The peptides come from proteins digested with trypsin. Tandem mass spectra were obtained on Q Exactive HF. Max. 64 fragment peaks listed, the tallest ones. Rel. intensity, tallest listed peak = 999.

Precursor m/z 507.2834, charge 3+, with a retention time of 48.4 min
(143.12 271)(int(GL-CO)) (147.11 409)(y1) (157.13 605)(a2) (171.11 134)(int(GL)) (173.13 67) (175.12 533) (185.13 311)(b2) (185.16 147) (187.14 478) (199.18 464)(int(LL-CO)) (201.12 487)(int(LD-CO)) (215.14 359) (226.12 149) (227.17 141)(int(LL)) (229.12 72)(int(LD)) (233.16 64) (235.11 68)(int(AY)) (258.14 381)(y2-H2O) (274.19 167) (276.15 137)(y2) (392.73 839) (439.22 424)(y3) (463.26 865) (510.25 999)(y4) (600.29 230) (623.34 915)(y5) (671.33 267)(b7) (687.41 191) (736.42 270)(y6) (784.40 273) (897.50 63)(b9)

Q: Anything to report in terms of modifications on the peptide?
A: Yes (deamidation on N5).

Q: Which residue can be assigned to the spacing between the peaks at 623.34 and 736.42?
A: It works out to 113.08, which fits leucine or isoleucine (L/I) (residue mass 113.08).

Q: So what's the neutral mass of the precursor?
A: 1518.828 Da = 3 × (m/z − 1.00728).

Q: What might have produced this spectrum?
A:
* ALDKN[Deamidated]AGLLLAYEK (prob. 90%)

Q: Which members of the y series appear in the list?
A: y1, y2, y3, y4, y5 and y6.

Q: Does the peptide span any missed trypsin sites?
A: Total missed: 1 (after K4).

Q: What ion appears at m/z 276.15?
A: m/z 276.15 = y2; the last 2 residues (EK), charge 1+.

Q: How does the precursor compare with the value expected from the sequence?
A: Using the theoretical m/z of 507.2837, one obtains an error of -0.6 ppm.